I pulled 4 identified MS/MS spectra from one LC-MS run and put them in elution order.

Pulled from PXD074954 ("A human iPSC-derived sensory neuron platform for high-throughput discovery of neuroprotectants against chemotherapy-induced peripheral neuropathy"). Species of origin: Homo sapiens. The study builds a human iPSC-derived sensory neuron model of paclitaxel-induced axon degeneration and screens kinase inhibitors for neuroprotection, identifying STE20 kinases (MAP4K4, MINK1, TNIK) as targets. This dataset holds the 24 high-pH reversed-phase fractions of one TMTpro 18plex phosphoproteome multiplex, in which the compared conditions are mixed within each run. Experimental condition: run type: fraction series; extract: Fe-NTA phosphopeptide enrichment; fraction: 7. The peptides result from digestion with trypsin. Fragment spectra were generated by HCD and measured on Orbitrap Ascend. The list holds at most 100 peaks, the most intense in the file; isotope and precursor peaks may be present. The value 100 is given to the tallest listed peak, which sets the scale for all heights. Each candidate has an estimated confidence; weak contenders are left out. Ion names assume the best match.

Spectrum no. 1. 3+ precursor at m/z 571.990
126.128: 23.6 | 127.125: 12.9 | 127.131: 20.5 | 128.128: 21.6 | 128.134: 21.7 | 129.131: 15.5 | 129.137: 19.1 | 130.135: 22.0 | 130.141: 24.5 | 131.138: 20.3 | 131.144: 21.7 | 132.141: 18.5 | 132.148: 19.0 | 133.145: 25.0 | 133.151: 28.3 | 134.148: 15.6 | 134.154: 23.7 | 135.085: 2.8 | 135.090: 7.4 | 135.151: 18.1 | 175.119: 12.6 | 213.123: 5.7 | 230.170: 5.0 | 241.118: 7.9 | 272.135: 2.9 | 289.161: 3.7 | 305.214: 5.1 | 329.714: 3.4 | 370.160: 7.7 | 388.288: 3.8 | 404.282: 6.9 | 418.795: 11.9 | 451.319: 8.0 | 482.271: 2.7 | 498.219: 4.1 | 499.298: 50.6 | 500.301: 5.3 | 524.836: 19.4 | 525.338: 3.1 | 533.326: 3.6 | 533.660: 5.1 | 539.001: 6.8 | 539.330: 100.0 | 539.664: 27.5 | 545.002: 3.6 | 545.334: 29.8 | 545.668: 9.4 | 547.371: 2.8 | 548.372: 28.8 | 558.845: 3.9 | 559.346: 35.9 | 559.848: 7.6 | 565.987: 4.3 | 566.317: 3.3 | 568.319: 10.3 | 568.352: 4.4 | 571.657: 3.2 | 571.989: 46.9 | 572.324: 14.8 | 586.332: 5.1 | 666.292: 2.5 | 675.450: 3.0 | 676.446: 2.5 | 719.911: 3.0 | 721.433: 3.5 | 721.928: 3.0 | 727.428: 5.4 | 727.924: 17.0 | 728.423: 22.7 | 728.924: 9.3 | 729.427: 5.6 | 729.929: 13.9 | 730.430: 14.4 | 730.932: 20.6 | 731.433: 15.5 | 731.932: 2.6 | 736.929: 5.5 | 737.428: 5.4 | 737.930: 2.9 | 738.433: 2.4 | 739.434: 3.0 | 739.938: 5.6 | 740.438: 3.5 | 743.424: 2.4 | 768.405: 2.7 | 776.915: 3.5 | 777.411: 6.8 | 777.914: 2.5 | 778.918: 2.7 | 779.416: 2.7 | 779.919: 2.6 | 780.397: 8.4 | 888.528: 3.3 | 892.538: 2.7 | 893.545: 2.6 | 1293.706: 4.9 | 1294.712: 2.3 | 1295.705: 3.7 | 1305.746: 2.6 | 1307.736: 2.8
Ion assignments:
ion	m/z
tag reporter	126.128
tag reporter	127.125
tag reporter	127.131
tag reporter	128.128
tag reporter	128.134
tag reporter	129.131
tag reporter	129.137
tag reporter	130.135
tag reporter	130.141
tag reporter	131.138
tag reporter	131.144
tag reporter	132.141
tag reporter	132.148
tag reporter	133.145
tag reporter	133.151
tag reporter	134.148
tag reporter	134.154
tag reporter	135.151
y1	175.119
y2-NH3	272.135
y2	289.161
whole tag	305.214
b1	404.282
b2(2+)	418.795
y4-NH3	482.271
y4	499.298
y4 M+1	500.301
b4(2+)	524.836
b4(2+) M+1	525.338
parent-H3PO4(3+)	539.330
parent-H3PO4(3+) M+1	539.664
b5-H3PO4(2+)	559.346
b5-H3PO4(2+) M+1	559.848
parent-H2O(3+)	565.987
parent-H2O(3+) M+1	566.317
y5-H3PO4	568.319
parent(3+)	571.989
parent(3+) M+1	572.324
y5	666.292
b8-H3PO4(2+)	721.433
b8-H3PO4(2+) M+1	721.928
y7-H3PO4	780.397
Peptide candidates:
  [TMTpro]-VK[TMTpro]PDS[Phospho]PLNR, 99%
Modifications: a TMTpro tag on the N-terminus, a TMTpro tag on K2 and phosphorylation on S5
Bond coverage: 6 of 8

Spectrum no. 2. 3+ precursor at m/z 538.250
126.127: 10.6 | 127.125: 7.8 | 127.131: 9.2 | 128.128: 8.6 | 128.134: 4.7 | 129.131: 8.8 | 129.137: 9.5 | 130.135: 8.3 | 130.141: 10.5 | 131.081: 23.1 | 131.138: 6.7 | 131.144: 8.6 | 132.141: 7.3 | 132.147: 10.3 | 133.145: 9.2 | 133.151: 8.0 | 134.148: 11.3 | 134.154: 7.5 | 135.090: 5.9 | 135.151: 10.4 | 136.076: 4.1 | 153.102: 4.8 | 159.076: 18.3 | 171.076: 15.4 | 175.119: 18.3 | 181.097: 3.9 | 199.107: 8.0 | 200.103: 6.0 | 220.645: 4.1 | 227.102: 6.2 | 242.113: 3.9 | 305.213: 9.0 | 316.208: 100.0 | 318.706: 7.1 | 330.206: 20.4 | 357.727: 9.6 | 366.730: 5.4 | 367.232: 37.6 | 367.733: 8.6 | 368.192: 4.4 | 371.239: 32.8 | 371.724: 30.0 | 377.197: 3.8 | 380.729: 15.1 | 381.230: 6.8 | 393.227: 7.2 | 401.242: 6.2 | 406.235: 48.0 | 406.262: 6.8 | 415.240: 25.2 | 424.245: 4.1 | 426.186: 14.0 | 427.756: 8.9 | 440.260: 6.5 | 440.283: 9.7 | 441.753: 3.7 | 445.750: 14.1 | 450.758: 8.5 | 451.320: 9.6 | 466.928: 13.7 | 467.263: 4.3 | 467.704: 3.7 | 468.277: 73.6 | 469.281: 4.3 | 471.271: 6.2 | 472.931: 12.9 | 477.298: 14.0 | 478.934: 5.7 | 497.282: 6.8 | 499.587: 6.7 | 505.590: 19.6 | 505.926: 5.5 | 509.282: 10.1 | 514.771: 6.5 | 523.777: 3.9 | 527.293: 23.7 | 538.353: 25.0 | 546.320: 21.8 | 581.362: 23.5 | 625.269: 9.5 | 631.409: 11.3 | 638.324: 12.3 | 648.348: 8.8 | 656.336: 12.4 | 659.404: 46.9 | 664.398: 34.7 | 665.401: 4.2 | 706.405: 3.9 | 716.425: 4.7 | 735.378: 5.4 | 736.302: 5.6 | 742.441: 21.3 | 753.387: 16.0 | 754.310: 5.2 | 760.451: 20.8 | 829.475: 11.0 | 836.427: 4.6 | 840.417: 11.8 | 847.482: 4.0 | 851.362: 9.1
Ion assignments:
ion	m/z
tag reporter	126.127
tag reporter	127.125
tag reporter	127.131
tag reporter	128.128
tag reporter	128.134
tag reporter	129.131
tag reporter	129.137
tag reporter	130.135
tag reporter	130.141
tag reporter	131.138
tag reporter	131.144
tag reporter	132.141
tag reporter	132.147
tag reporter	133.145
tag reporter	133.151
tag reporter	134.148
tag reporter	134.154
tag reporter	135.151
Imm-Y	136.076
y1	175.119
whole tag	305.213
y3	371.239
y7-H3PO4(2+)	377.197
y7(2+)	426.186
y4-H3PO4	440.260
a1	440.283
y8-H3PO4(2+)	467.704
b1	468.277
b1 M+1	469.281
parent-H3PO4(3+)	505.590
parent-H3PO4(3+) M+1	505.926
y5-H3PO4	527.293
b2	581.362
y5	625.269
y6-H3PO4	656.336
b3-H3PO4	664.398
b3-H3PO4 M+1	665.401
y6-H2O	736.302
y7-H3PO4	753.387
y6	754.310
y7	851.362
Peptide candidates:
  [TMTpro]-YIT[Phospho]PESS[Phospho]PVR, 95%
Modifications: a TMTpro tag on the N-terminus, phosphorylation on T3 and phosphorylation on S7
Bond coverage: 7 of 9

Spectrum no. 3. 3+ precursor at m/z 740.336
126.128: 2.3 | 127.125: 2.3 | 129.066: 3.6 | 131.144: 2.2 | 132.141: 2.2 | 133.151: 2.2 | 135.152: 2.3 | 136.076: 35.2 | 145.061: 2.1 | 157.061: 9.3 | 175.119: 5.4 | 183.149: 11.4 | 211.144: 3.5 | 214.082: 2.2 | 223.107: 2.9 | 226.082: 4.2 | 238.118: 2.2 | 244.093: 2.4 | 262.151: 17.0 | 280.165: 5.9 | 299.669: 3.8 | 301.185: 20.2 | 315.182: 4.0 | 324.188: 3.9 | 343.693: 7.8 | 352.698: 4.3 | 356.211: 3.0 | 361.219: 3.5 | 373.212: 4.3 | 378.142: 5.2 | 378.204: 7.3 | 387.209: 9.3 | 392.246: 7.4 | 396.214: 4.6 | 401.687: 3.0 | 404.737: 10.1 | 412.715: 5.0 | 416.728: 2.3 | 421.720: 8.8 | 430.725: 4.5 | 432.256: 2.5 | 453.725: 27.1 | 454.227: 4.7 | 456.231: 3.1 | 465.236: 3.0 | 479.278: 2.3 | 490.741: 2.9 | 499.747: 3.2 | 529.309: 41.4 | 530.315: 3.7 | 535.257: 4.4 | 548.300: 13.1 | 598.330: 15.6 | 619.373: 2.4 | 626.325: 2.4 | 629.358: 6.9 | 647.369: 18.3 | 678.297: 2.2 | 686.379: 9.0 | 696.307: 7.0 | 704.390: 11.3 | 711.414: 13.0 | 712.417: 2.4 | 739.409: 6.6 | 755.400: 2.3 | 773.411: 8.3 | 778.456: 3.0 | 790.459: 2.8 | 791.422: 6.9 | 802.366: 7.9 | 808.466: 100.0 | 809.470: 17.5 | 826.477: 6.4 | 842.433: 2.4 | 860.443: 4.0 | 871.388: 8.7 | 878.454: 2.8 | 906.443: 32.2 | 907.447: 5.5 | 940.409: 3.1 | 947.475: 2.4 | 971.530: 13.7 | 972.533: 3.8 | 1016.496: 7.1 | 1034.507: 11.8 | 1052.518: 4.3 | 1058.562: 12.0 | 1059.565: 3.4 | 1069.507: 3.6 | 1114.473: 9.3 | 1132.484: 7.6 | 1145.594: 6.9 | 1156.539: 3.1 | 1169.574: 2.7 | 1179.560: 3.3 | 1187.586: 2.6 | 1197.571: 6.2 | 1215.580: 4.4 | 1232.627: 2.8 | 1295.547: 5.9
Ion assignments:
ion	m/z
tag reporter	126.128
tag reporter	127.125
tag reporter	131.144
tag reporter	132.141
tag reporter	133.151
tag reporter	135.152
Imm-Y	136.076
GS internal	145.061
y1	175.119
PI-CO internal	183.149
PI internal	211.144
y2	262.151
y6-H3PO4(2+)	299.669
y7-H3PO4(2+)	356.211
y3	361.219
PIS[Phospho] internal	378.142
b1	392.246
y8-H3PO4(2+)	404.737
y4	432.256
y8(2+)	453.725
y8(2+) M+1	454.227
b2	479.278
y5	529.309
y5 M+1	530.315
y9(2+)	535.257
b3-H3PO4	548.300
y6-H3PO4	598.330
b4-H3PO4	647.369
y6-H2O	678.297
y6	696.307
b5-H3PO4	704.390
y7-H3PO4	711.414
y7-H3PO4 M+1	712.417
b6-H3PO4	791.422
b5	802.366
y8-H3PO4	808.466
y8-H3PO4 M+1	809.470
b6-H2O	871.388
b7-H3PO4	878.454
y8	906.443
y8 M+1	907.447
y9-H3PO4	971.530
y9-H3PO4 M+1	972.533
b9-H3PO4	1052.518
y10-H3PO4	1058.562
y10-H3PO4 M+1	1059.565
y9	1069.507
b9-H2O	1132.484
y11-H3PO4	1145.594
y10	1156.539
b10-H3PO4	1215.580
y12-H3PO4	1232.627
b10-H2O	1295.547
Peptide candidates:
  [TMTpro]-SSS[Phospho]VGSSSSYPIS[Phospho]PAVSR, 95%
Modifications: a TMTpro tag on the N-terminus, phosphorylation on S3 and phosphorylation on S13
Bond coverage: 12 of 17

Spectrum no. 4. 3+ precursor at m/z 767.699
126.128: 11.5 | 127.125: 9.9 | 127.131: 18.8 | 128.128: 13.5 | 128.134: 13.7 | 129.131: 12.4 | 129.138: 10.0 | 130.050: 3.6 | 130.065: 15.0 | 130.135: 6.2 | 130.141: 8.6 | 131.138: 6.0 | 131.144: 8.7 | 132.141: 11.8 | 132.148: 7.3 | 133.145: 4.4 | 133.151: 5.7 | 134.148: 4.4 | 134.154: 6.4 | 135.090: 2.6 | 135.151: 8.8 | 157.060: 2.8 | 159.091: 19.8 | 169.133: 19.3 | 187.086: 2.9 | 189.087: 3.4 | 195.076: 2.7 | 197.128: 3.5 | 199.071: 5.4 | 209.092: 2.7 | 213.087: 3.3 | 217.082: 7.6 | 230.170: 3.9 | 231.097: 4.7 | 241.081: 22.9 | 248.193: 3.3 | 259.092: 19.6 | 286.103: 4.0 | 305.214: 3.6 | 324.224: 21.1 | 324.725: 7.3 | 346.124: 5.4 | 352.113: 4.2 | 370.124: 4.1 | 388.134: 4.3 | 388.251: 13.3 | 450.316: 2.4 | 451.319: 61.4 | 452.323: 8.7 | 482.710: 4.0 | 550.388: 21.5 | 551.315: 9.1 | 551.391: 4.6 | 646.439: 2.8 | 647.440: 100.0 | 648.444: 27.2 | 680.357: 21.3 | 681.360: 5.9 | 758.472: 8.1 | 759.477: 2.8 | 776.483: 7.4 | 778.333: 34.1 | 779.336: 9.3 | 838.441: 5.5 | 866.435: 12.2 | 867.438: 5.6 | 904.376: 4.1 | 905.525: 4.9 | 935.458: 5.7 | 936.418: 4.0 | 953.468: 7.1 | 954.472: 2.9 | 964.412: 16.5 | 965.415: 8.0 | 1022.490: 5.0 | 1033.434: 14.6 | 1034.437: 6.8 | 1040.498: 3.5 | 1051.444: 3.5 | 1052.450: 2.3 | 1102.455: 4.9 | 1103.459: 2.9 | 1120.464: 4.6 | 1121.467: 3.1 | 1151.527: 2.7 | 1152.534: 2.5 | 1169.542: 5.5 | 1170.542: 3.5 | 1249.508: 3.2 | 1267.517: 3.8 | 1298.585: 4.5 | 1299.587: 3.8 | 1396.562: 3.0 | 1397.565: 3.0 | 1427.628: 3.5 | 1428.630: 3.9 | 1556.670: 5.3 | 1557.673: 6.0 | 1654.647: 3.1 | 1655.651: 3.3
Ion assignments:
ion	m/z
tag reporter	126.128
tag reporter	127.125
tag reporter	127.131
tag reporter	128.128
tag reporter	128.134
tag reporter	129.131
tag reporter	129.138
tag reporter	130.135
tag reporter	130.141
tag reporter	131.138
tag reporter	131.144
tag reporter	132.141
tag reporter	132.148
tag reporter	133.145
tag reporter	133.151
tag reporter	134.148
tag reporter	134.154
tag reporter	135.151
Imm-W	159.091
PV-CO internal	169.133
SE-CO internal	189.087
PV internal	197.128
SE-H2O internal	199.071
SE internal	217.082
EE-CO internal	231.097
EE-H2O internal	241.081
EE internal	259.092
whole tag	305.214
y3(2+)	324.224
y3(2+) M+1	324.725
SEE internal	346.124
EEE-H2O internal	370.124
EEE internal	388.134
y1	451.319
y1 M+1	452.323
y2	550.388
b2-H3PO4	551.315
y2 M+1	551.391
y3	647.440
y3 M+1	648.444
b3-H3PO4	680.357
b3-H3PO4 M+1	681.360
y4-H2O	758.472
y4-H2O M+1	759.477
y4	776.483
b3	778.333
b3 M+1	779.336
b4-H3PO4	866.435
b4-H3PO4 M+1	867.438
y5	905.525
a4	936.418
b5-H3PO4	953.468
b5-H3PO4 M+1	954.472
b4	964.412
b4 M+1	965.415
b5-H2O	1033.434
b5-H2O M+1	1034.437
b6-H3PO4	1040.498
b5	1051.444
b5 M+1	1052.450
b6-H2O	1120.464
b6-H2O M+1	1121.467
b7-H3PO4	1169.542
b7-H3PO4 M+1	1170.542
b7-H2O	1249.508
b7	1267.517
b8-H3PO4	1298.585
b8-H3PO4 M+1	1299.587
b8	1396.562
b8 M+1	1397.565
b9-H3PO4	1427.628
b9-H3PO4 M+1	1428.630
b10-H3PO4	1556.670
b10-H3PO4 M+1	1557.673
b10	1654.647
b10 M+1	1655.651
Peptide candidates:
  [TMTpro]-T[Phospho]YEWSSEEEEPVK[TMTpro], 99%
Modifications: a TMTpro tag on the N-terminus, phosphorylation on T1 and a TMTpro tag on K13
Bond coverage: 9 of 12